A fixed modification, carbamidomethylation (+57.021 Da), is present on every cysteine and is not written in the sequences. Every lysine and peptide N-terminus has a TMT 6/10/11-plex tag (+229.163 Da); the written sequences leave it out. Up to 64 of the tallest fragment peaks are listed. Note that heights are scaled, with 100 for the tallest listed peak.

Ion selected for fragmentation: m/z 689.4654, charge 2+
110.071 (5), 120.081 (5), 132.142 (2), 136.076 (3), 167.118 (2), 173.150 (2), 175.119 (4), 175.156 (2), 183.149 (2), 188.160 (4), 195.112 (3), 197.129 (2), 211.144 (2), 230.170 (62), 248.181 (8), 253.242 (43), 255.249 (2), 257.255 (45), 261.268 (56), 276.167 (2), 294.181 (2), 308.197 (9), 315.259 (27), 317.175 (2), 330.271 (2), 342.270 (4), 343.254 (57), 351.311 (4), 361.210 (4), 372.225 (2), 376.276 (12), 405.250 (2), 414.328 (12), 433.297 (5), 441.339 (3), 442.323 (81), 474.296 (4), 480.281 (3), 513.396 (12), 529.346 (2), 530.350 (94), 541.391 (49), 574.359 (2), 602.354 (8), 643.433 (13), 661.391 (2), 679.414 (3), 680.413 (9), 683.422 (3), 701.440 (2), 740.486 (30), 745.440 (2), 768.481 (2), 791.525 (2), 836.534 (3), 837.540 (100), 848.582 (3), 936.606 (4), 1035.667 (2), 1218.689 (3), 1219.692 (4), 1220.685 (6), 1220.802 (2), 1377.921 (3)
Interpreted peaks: int(PP-CO) at 167.118; int(PL-CO) at 183.149; int(PP) at 195.112; int(VP) at 197.129; int(PL) at 211.144; whole tag at 230.170; int(VPP) at 294.181; int(PPL) at 308.197; a1 at 315.259; b1 at 343.254; y1 at 376.276; int(PPLP) at 405.250; a2 at 414.328; y2 at 433.297; b2 at 442.323; a3 at 513.396; y3 at 530.350; b3 at 541.391; y4 at 643.433; y5 at 740.486; y6 at 837.540; b6 at 848.582; y7 at 936.606; y8 at 1035.667; p at 1377.921
Best hit: IVVPPLPGK
ID confidence: 99%
Modifications: only the fixed ones | Formula: C61[13C]8H118N12[15N]2O14 | Calculated monoisotopic mass: 1376.9161 Da | Precursor error: +0.1 ppm | Matched intensity: 69% | Protein's organism: Mytilus galloprovincialis | Neutral mass: 1376.916 Da | Order not fixed by the main ion series: none

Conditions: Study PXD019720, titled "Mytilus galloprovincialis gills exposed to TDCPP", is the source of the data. Biological source: Mytilus galloprovincialis. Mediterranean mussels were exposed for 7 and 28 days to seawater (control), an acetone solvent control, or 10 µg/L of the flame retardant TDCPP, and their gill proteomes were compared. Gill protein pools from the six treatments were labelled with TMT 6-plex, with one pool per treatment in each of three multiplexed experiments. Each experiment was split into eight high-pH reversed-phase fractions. The sample: run type: fraction series; material: gills; mixed conditions: control, solvent control (acetone) and TDCPP 10 µg/L at 7 and 28 days; extract: high pH reversed-phase peptide fraction; fraction: fraction 8. The sample was digested using trypsin. The instrument in this experiment was LTQ Orbitrap Elite.